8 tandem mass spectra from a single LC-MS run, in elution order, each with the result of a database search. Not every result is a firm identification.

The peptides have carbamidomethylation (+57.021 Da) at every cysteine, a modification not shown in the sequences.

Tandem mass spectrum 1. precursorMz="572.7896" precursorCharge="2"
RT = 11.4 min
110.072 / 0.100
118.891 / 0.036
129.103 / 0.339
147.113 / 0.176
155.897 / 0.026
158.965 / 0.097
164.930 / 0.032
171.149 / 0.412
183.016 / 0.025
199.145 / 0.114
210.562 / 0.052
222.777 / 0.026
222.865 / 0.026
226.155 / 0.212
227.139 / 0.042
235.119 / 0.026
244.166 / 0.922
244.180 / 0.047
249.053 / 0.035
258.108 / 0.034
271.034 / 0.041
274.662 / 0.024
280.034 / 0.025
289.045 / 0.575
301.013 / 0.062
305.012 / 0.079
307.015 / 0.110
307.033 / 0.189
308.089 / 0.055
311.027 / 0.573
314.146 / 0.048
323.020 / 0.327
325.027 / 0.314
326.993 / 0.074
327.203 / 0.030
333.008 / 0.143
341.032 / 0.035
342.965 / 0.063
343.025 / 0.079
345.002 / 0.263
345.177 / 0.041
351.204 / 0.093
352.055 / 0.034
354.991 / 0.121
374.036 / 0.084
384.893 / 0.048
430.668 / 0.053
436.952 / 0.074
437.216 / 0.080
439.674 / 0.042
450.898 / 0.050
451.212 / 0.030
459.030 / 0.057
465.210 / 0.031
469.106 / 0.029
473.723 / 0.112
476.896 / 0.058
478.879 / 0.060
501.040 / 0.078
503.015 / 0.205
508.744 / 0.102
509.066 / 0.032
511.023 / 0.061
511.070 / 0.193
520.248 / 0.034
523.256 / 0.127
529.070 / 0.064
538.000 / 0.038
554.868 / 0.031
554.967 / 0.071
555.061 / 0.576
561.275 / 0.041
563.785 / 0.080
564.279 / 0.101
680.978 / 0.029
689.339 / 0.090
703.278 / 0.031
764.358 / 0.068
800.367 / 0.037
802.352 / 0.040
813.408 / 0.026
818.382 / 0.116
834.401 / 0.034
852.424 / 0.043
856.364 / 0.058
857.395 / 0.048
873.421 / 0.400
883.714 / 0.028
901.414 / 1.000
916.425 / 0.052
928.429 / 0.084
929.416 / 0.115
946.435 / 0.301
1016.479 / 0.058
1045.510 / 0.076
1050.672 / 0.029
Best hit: unknown
Measured neutral mass: 1143.565 Da

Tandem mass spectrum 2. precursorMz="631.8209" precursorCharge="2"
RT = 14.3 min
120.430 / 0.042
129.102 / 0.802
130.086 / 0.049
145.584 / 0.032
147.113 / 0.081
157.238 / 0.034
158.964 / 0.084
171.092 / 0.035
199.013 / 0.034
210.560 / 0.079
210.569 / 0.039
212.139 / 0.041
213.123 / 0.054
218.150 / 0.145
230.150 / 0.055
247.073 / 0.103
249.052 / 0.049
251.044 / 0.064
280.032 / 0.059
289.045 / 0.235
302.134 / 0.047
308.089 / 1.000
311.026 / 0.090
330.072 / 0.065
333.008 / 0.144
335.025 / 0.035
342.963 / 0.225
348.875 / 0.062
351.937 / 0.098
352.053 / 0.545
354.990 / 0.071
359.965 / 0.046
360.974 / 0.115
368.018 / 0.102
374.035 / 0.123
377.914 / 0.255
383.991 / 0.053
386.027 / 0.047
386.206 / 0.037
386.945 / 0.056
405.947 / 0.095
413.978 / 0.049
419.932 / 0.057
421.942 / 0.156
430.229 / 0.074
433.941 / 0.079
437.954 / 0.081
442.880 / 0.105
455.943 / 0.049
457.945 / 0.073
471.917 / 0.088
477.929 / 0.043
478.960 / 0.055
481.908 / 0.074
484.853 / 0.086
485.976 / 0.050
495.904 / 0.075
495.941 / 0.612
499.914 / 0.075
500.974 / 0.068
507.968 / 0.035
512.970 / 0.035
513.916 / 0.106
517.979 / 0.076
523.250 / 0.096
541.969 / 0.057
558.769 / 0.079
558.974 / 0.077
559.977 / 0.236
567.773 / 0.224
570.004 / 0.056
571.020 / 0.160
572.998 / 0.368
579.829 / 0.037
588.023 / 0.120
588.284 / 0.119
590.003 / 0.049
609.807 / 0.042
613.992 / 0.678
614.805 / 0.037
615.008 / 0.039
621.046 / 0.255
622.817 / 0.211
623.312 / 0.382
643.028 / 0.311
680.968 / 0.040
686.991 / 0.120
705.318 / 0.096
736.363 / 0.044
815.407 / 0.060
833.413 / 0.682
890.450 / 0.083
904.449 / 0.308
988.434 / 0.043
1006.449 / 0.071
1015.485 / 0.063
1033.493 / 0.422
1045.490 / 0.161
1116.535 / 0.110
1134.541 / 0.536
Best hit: KTEAPAAAGPEAK, carrying a sodium ion in place of a proton (+21.982 Da) at an undetermined site (prob. 90%)
Protein: Brain acid soluble protein 1 (Basp1, Q91XV3) | Measured neutral mass: 1261.627 Da
Fragment annotation: 129.102 -> y1-H2O | 130.086 -> y1-NH3 | 147.113 -> y1 | 212.139 -> b2-H2O | 213.123 -> b2-NH3 | 218.150 -> y2 | 230.150 -> b2 | 302.134 -> internal TEA | 430.229 -> b4 | 523.250 -> y5 | 558.769 -> b12^2+ | 567.773 -> y12^2+ | 622.817 -> prec-H2O^2+ | 623.312 -> prec-NH3^2+ | 736.363 -> y8 | 815.407 -> y9-H2O | 833.413 -> y9 | 904.449 -> y10 | 1015.485 -> y11-H2O | 1033.493 -> y11 | 1045.490 -> b11 | 1116.535 -> b12 | 1134.541 -> y12

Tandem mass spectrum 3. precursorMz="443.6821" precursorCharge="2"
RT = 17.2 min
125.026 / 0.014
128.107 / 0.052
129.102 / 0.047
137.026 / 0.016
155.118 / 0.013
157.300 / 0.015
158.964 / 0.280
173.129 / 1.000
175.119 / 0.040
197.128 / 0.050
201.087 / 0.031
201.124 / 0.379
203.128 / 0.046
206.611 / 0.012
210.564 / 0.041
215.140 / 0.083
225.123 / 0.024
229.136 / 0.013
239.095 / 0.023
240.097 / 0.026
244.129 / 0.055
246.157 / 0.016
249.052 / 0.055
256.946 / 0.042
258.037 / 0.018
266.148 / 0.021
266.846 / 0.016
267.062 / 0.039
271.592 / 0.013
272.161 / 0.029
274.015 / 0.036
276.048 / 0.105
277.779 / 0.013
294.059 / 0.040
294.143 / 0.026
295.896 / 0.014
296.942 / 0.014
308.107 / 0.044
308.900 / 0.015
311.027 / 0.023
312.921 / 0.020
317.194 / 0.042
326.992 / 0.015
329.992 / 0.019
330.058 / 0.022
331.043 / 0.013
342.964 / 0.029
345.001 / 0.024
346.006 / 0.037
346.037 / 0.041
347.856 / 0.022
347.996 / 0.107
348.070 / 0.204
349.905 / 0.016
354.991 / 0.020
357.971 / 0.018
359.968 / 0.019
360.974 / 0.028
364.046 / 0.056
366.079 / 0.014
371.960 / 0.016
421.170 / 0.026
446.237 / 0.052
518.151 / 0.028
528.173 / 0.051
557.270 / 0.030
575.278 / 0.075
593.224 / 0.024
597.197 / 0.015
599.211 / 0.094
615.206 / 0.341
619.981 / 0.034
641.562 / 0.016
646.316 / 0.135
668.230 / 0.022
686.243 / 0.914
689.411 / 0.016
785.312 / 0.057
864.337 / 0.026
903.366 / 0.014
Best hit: TVAPTECS, carrying a sodium ion in place of a proton (+21.982 Da) at an undetermined site (prob. 90%)
Protein: IgL2 (IGLC2, A0A4E9FSP6) | Measured neutral mass: 885.350 Da
Fragment annotation: 173.129 -> a2 | 201.124 -> b2 | 272.161 -> b3 | 421.170 -> internal APTE[Cation:Na] | 518.151 -> y4 | 597.197 -> y5-H2O | 615.206 -> y5 | 668.230 -> y6-H2O | 686.243 -> y6 | 785.312 -> y7

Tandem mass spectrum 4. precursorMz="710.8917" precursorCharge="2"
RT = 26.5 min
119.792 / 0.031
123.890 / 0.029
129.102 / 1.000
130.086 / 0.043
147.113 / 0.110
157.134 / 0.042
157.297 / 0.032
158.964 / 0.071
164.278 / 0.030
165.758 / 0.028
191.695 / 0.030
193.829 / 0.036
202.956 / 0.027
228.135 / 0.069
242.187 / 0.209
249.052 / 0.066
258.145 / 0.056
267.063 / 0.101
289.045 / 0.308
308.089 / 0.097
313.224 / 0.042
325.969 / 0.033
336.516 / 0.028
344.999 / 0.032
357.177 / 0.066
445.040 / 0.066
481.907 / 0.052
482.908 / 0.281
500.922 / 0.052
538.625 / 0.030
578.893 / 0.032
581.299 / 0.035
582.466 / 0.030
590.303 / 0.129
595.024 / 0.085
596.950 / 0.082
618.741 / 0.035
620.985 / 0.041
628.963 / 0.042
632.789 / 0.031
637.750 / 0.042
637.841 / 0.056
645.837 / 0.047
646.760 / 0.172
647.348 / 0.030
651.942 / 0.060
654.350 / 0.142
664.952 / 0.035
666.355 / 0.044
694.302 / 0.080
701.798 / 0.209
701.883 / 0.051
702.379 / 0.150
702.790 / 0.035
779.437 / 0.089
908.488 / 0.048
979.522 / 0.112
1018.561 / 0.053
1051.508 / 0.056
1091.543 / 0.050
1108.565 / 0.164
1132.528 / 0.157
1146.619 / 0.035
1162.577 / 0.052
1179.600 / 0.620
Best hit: unassigned
Measured neutral mass: 1419.769 Da

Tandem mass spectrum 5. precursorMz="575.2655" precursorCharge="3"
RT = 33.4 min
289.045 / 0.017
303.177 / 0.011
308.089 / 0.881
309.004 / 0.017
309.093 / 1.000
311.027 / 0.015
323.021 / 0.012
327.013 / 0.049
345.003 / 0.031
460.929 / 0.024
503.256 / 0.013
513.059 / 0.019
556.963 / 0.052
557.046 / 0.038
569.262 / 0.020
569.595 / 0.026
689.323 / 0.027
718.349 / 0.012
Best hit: QCANLQNAIADAEQR with a sodium ion in place of a proton (+21.982 Da) (unlocalised) (prob. 40%)
Measured neutral mass: 1722.775 Da
Fragment annotation: 303.177 -> y2 | 503.256 -> y4 | 569.262 -> y10^2+ | 569.595 -> prec-NH3^3+ | 718.349 -> y13^2+

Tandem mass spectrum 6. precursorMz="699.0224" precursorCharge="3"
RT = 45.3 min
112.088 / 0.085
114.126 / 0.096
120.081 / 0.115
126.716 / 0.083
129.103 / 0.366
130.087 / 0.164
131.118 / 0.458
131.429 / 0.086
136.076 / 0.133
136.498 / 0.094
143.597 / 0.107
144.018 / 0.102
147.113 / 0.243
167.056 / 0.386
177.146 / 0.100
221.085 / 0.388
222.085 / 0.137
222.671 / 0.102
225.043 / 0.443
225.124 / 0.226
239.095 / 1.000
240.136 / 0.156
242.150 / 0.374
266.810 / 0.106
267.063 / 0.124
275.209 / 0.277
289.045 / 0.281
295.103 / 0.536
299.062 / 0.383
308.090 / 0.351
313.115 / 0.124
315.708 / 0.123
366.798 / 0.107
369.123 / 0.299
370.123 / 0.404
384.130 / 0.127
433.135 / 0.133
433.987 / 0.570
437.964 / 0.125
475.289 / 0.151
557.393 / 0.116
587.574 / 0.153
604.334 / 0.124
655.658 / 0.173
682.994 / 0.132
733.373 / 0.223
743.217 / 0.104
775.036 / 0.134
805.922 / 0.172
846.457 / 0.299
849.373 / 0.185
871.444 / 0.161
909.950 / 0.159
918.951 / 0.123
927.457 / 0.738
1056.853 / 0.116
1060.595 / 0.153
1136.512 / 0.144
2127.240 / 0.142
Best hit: LQNELDNVSTLLEEAEKK and a sodium ion in place of a proton (+21.982 Da), position not fixed by the fragments (prob. 90%)
Protein: Myosin-10 (Myh10, Q61879) | Measured neutral mass: 2094.045 Da
Fragment annotation: 129.103 -> y1-H2O | 130.087 -> y1-NH3 | 147.113 -> y1 | 225.124 -> b2-NH3 | 242.150 -> b2 | 275.209 -> y2 | 475.289 -> y4 | 604.334 -> y5 | 733.373 -> y6 | 805.922 -> y14^2+ | 846.457 -> y7 | 849.373 -> b7 | 918.951 -> y16-NH3^2+ | 927.457 -> y16^2+ | 1060.595 -> y9 | 1136.512 -> b10

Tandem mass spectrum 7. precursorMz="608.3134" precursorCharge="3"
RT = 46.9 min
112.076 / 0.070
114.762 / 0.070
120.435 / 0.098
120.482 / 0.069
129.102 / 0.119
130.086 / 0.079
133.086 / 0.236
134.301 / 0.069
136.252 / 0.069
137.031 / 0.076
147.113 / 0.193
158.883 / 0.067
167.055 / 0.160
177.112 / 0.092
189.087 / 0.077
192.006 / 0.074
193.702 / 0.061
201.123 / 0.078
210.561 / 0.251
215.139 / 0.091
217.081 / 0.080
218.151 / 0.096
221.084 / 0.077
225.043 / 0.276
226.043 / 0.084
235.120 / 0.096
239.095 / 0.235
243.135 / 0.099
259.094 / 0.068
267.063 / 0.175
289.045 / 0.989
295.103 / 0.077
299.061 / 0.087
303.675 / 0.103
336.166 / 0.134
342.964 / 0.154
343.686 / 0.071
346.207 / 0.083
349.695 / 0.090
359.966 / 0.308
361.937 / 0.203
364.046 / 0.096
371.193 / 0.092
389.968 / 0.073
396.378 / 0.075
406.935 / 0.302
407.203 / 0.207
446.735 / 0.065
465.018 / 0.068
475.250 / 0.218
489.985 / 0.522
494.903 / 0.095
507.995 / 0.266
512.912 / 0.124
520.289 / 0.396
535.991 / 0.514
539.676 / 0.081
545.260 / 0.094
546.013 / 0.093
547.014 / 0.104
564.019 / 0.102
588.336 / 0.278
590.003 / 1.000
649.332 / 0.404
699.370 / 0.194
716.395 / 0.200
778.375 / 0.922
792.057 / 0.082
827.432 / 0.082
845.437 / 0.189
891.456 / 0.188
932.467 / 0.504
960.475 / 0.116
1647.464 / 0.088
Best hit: [Delta:H(2)C(2)]-HATALEELSEQLEQAK (prob. 80%)
Measured neutral mass: 1821.918 Da
Fragment annotation: 129.102 -> y1-H2O | 130.086 -> y1-NH3 | 147.113 -> y1 | 201.123 -> y2-NH3 | 218.151 -> y2 | 235.120 -> b2 | 336.166 -> b3 | 346.207 -> y3 | 349.695 -> y6-H2O^2+ | 371.193 -> internal EQL | 407.203 -> b4 | 475.250 -> y4 | 520.289 -> b5 | 545.260 -> b10-H2O^2+ | 588.336 -> y5 | 649.332 -> b6 | 699.370 -> y6-NH3 | 716.395 -> y6 | 778.375 -> b7 | 827.432 -> y7-H2O | 845.437 -> y7 | 891.456 -> b8 | 932.467 -> y8 | 960.475 -> b9-H2O

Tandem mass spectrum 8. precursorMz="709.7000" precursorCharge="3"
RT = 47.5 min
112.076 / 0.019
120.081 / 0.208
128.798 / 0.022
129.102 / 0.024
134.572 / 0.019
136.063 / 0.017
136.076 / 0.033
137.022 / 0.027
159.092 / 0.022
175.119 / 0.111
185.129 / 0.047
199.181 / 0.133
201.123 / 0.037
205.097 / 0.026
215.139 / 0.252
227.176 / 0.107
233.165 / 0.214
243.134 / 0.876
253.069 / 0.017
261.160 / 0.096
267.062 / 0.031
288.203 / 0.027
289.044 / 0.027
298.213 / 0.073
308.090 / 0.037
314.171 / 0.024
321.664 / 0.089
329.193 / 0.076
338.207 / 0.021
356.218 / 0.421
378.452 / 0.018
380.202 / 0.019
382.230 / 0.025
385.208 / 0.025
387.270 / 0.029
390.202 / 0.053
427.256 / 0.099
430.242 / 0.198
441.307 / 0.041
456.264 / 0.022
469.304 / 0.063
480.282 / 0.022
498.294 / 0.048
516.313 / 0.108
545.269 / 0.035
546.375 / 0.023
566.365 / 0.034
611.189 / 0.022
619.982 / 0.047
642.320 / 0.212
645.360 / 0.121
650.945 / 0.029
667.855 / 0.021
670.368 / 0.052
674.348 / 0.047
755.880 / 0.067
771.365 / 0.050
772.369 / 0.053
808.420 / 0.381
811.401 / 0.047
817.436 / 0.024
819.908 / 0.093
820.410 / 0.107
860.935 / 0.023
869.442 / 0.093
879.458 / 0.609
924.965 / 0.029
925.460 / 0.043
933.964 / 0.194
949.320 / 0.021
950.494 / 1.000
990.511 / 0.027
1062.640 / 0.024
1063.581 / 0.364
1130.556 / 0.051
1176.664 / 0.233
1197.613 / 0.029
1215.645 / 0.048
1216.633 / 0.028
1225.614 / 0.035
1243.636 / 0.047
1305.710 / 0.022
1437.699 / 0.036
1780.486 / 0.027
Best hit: no peptide assigned
Measured neutral mass: 2126.078 Da

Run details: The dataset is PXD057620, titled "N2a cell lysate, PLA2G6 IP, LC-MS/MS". Taxon: Mus musculus. The study asks how the Parkinson's disease gene PLA2G6 maintains ER-mitochondria contacts. To find its binding partners, PLA2G6 was immunoprecipitated from mouse N2a neuroblastoma cell lysates, with an IgG pull-down as negative control, and the bound proteins were identified by LC-MS/MS. Recorded for this sample: strain: N2a; material: cell lysate; treatment: IgG control pull-down; medium: DMEM with 10% fetal bovine serum; extract: co-immunoprecipitation, in-gel trypsin digest. The enzyme used for digestion was trypsin. Mass spectrometer Q Exactive, fragmentation HCD.